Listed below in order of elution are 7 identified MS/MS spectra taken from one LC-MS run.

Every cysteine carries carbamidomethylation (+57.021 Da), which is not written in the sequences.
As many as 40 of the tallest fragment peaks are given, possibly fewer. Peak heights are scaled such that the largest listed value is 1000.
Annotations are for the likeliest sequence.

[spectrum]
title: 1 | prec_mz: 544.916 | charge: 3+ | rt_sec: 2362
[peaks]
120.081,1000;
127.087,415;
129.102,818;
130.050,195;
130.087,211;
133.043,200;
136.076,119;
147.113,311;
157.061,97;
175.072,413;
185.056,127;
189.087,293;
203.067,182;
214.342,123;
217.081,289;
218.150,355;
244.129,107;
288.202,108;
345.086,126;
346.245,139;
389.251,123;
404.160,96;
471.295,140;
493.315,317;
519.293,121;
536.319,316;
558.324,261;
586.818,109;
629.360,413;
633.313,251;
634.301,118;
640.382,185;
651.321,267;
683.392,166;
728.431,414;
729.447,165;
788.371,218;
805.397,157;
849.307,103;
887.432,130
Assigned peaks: y1 147.113, y2 218.150, y3 389.251, y4 536.319, y5 683.392, b2 203.067, b7 849.307, y1-H2O 129.102, y1-NH3 130.087, y4-NH3 519.293, b2-H2O 185.056, b3-H2O 345.086, a2 175.072, internal CDK 404.160, immonium F 120.081, immonium C(cam) 133.043
Top hit: DSCDKQDTFFK[Carbamyl]AK (0.85)
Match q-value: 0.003 | Order not shown by the fragments: D1-S2, C3-D7

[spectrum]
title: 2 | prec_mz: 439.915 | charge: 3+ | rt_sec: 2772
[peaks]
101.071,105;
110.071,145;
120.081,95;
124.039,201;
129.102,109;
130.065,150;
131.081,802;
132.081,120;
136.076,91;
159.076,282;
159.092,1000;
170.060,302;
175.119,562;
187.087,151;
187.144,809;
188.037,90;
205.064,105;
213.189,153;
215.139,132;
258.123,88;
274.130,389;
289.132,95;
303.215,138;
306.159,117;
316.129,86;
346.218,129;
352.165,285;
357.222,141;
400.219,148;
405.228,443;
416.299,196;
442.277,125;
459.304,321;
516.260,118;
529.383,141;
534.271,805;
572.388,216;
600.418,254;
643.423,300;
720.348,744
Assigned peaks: y1 175.119, y2 346.218, y3 459.304, y4 572.388, y5 643.423, b2 215.139, b4 400.219, y3-NH3 442.277, a2 187.144
Top hit: TIANM[Oxidation]GAALIK[Carbamyl]R (0.90)
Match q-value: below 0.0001 | Order not shown by the fragments: T1-I2, A3-N4, M5-A7

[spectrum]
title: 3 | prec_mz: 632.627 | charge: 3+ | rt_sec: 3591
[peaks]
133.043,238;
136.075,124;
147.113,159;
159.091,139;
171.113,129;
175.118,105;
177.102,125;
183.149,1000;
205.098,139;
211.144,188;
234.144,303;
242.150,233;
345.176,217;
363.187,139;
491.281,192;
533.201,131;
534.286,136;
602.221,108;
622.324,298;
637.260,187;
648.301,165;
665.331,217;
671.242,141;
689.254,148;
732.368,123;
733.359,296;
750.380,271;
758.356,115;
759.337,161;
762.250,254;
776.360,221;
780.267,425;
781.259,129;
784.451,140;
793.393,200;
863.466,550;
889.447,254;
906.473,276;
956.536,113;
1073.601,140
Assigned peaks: y1 147.113, y2 234.144, y3 363.187, y4 534.286, y5 665.331, y6 793.393, y7 906.473, b2 171.113, b5 533.201, b7 780.267, y3-H2O 345.176, y5-NH3 648.301, y6-NH3 776.360, y7-NH3 889.447, b6-H2O 602.221, b7-H2O 762.250, immonium C(cam) 133.043
Top hit: LGSDCSCPILQMK[Carbamyl]ESK (0.90)
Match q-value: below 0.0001 | Order not shown by the fragments: L1-G2, S3-C5, S6-C7, P8-I9

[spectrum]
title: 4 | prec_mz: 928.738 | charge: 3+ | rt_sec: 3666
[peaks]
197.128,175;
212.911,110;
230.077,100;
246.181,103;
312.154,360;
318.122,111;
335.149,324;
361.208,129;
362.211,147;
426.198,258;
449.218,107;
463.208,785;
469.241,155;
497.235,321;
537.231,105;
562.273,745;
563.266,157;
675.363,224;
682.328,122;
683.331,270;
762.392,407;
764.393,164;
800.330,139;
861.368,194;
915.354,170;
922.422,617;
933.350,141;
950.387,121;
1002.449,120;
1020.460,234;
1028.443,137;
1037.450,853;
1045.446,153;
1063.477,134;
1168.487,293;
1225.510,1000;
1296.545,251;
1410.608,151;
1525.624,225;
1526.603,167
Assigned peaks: y2 335.149, y3 463.208, y4 562.273, y5 675.363, y6 762.392, y7 922.422, y8 1037.450, y9 1168.487, y10 1225.510, y11 1296.545, y13 1525.624, y15²⁺ 861.368, b8 950.387, b9 1063.477, y2-NH3 318.122, b8-NH3 933.350, internal PV 197.128, internal DN 230.077, internal PVD 312.154, internal PVDN 426.198, internal PVDNA 497.235
Top hit: TTCGTK[Carbamyl]EEIPVDNAGMDCSIVQCR (0.90)
Order not shown by the fragments: T1-E8, P10-V11, D12-N13, C23-R24

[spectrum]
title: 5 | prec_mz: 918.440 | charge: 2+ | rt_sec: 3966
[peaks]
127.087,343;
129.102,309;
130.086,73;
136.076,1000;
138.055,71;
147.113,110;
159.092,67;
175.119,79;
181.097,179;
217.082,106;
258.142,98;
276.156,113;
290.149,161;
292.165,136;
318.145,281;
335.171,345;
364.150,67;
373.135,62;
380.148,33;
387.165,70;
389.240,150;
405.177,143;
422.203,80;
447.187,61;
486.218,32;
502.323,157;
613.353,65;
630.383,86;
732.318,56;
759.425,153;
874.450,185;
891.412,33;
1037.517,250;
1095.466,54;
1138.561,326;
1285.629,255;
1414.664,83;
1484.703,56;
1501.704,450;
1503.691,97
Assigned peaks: y1 147.113, y2 276.156, y3 389.240, y4 502.323, y5 630.383, y6 759.425, y7 874.450, y8 1037.517, y9 1138.561, y10 1285.629, y11 1414.664, y12 1501.704, b2 335.171, b3 422.203, y1-H2O 129.102, y1-NH3 130.086, y2-H2O 258.142, y5-NH3 613.353, b2-NH3 318.145, b3-NH3 405.177, internal SE 217.082, internal SEF 364.150, internal DEQ 373.135, internal TYD 380.148, internal DEQL 486.218, immonium Y 136.076
Top hit: YK[Carbamyl]SEFTYDEQLLEK (0.90)
Order not shown by the fragments: Y1-K2

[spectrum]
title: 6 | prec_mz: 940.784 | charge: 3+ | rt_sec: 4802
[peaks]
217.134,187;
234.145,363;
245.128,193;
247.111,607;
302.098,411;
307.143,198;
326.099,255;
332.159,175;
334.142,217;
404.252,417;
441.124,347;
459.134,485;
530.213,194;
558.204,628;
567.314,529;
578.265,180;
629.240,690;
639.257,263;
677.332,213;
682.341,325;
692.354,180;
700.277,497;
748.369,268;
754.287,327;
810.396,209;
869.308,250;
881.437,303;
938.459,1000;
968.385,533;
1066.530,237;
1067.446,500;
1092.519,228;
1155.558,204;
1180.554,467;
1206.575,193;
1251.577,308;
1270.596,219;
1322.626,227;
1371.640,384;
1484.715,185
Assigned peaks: y2 234.145, y4 404.252, y5 567.314, y6 682.341, y7 810.396, y8 881.437, y9 938.459, y13 1484.715, b2 247.111, b3 334.142, b5 578.265, b6 677.332, b7 748.369, y11-NH3 1206.575, internal SPF 332.159
Top hit: VM[Oxidation]SPFVAMTNIENFNK[Carbamyl]GAQDYGLSK (0.90)
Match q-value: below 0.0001 | Order not shown by the fragments: V1-M2, P4-F5, M8-E12, N13-K16, G22-L23, S24-K25

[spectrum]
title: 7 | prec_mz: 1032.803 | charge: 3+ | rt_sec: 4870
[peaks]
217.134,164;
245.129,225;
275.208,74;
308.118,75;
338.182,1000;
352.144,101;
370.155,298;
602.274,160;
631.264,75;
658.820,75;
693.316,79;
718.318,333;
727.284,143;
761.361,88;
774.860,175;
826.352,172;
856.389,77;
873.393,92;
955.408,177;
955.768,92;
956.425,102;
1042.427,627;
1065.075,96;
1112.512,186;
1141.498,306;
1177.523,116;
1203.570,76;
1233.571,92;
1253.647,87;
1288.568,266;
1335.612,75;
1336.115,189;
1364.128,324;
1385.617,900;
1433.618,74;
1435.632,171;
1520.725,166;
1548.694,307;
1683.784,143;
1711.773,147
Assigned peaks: y2 338.182, y5 727.284, y6 826.352, y8 1042.427, y9 1141.498, y10 1288.568, y11 1385.617, y11²⁺ 693.316, y19²⁺ 1112.512, y21²⁺ 1233.571, y23²⁺ 1335.612, y24²⁺ 1364.128, b3 370.155, b6 631.264, b8 873.393, b14 1435.632, b14²⁺ 718.318, b15²⁺ 774.860, b16 1711.773, b16²⁺ 856.389, b3-H2O 352.144, a16 1683.784, parent²⁺ 1548.694, internal PF-CO 217.134, internal PF 245.129, y23²⁺ isotope 1336.115
Top hit: TMHGGFLEGPISEGIYPFVSEVNCDYR plus a sodium ion in place of a proton (+21.982 Da), site not determined (0.90)

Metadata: The sample originates from Dreissena polymorpha. Peptides were generated by digestion with trypsin. The mass spectrometer was Q Exactive HF.